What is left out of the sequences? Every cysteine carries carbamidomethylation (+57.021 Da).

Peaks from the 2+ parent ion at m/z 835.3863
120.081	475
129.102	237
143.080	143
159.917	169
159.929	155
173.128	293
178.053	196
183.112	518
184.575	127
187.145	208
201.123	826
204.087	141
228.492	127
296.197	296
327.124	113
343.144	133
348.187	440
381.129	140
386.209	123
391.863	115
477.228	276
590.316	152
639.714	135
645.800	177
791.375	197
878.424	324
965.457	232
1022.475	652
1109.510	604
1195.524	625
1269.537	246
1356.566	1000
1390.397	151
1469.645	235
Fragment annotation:
477.228	y5
590.316	y6 +I
791.375	y8 +SN
878.424	y9 +S
965.457	y10 +S
1022.475	y11 +G
1109.510	y12 +S
1269.537	y13 +C
1356.566	y14 +S
1469.645	y15 +I
201.123	b2 +VT
183.112	b2-H2O
296.197	b3-H2O
173.128	a2
First choice: VTISCSGSSSNIGSNTV
Confidence in the match: confident, 99%
Other contenders: nothing close
Modifications: only the fixed ones | Chemical formula: C65H112N20O29S | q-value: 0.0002 | Protein match: Immunoglobulin lambda variable 1-44 (IGLV1-44, P01699) | Taxon: Homo sapiens | Cleavage: one end was not made by the enzyme

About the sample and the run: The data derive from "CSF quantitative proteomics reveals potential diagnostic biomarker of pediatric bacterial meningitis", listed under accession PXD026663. Material from Homo sapiens was analysed. Experimental condition: material: cerebrospinal fluid. Digestion was done with trypsin. The mass spectrometer was Q Exactive. Charge deconvolution was applied to those fragments whose charge was readable.